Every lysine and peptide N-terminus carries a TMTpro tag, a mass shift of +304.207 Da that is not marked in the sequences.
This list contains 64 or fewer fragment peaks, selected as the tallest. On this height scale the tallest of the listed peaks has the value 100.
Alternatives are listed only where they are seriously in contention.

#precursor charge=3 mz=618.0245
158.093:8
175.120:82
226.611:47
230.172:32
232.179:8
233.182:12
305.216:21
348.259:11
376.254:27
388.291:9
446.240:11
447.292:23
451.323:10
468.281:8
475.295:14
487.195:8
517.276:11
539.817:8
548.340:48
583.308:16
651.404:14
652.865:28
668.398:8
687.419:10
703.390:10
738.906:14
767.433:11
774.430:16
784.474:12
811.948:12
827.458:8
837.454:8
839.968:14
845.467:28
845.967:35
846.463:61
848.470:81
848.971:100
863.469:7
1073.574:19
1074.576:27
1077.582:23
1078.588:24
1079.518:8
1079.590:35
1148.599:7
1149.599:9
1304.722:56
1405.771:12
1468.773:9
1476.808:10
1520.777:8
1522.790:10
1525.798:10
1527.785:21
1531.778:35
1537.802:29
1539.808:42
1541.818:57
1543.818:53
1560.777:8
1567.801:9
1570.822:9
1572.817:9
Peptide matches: {"AATPEEKAAAER": "99%"}
Modifications: only the fixed ones
Molecular formula: C67[13C]14H136N18[15N]4O26
Calculated mass: 1851.0347 Da
Error: +9.1 ppm
Intensity explained: 29%
Backbone bonds with an ion: 8 of 11
Organism: Mus musculus
Measured neutral mass: 1851.052 Da
Stretches of unproven order: P4-E5, A9-E11
Matched peaks:
158.093:8 [y1-NH3]
175.120:82 [y1]
226.611:47 [unassigned]
230.172:32 [unassigned]
232.179:8 [unassigned]
233.182:12 [unassigned]
305.216:21 [tag ion]
348.259:11 [a1]
376.254:27 [b1]
388.291:9 [unassigned]
446.240:11 [y4]
447.292:23 [b2]
451.323:10 [unassigned]
468.281:8 [unassigned]
475.295:14 [y6^2]
487.195:8 [unassigned]
517.276:11 [y5]
539.817:8 [y7^2]
548.340:48 [b3]
583.308:16 [unassigned]
651.404:14 [unassigned]
652.865:28 [y9^2]
668.398:8 [b7^2]
687.419:10 [unassigned]
703.390:10 [y10^2]
738.906:14 [y11^2]
767.433:11 [unassigned]
774.430:16 [b5]
784.474:12 [unassigned]
811.948:12 [unassigned]
827.458:8 [unassigned]
837.454:8 [unassigned]
839.968:14 [unassigned]
845.467:28 [unassigned]
845.967:35 [unassigned]
846.463:61 [unassigned]
848.470:81 [unassigned]
848.971:100 [unassigned]
863.469:7 [unassigned]
1073.574:19 [unassigned]
1074.576:27 [unassigned]
1077.582:23 [unassigned]
1078.588:24 [unassigned]
1079.518:8 [unassigned]
1079.590:35 [unassigned]
1148.599:7 [unassigned]
1149.599:9 [unassigned]
1304.722:56 [y9]
1405.771:12 [y10]
1468.773:9 [unassigned]
1476.808:10 [y11]
1520.777:8 [unassigned]
1522.790:10 [unassigned]
1525.798:10 [unassigned]
1527.785:21 [unassigned]
1531.778:35 [unassigned]
1537.802:29 [unassigned]
1539.808:42 [unassigned]
1541.818:57 [unassigned]
1543.818:53 [unassigned]
1560.777:8 [unassigned]
1567.801:9 [unassigned]
1570.822:9 [unassigned]
1572.817:9 [unassigned]

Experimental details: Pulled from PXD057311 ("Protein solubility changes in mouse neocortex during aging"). The sample analysed here came from Mus musculus. Conditions of this sample: run type: fraction series; material: neocortex; fraction: basic pH fraction 54. Proteins were digested with trypsin. Instrument = Orbitrap Exploris 480; fragmentation = HCD.